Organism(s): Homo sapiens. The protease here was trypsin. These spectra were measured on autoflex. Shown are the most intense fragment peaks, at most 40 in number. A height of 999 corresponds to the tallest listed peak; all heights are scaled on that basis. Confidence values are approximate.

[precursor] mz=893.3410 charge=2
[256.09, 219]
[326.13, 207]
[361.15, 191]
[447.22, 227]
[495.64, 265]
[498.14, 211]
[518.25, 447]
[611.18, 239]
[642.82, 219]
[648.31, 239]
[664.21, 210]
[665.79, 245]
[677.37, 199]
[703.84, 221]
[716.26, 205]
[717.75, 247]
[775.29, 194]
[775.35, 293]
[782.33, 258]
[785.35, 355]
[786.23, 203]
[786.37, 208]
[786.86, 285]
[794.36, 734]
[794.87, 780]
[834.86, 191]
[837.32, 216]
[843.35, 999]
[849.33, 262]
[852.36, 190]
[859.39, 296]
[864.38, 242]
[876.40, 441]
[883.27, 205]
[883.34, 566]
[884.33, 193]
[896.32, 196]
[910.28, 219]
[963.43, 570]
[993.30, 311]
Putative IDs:
#1 SDSEDEC[Carbamidomethyl]STQEADGQK	0.90
Precursor mass error: +1.8 ppm
Explained intensity: 20%
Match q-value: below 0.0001
Observed mass: 1784.667 Da
Matched peaks:
ion	m/z
y4	447.22
y5	518.25
y7	775.35
y8	876.40
precursor-H2O²⁺	884.33
y9	963.43
b9-H2O	993.30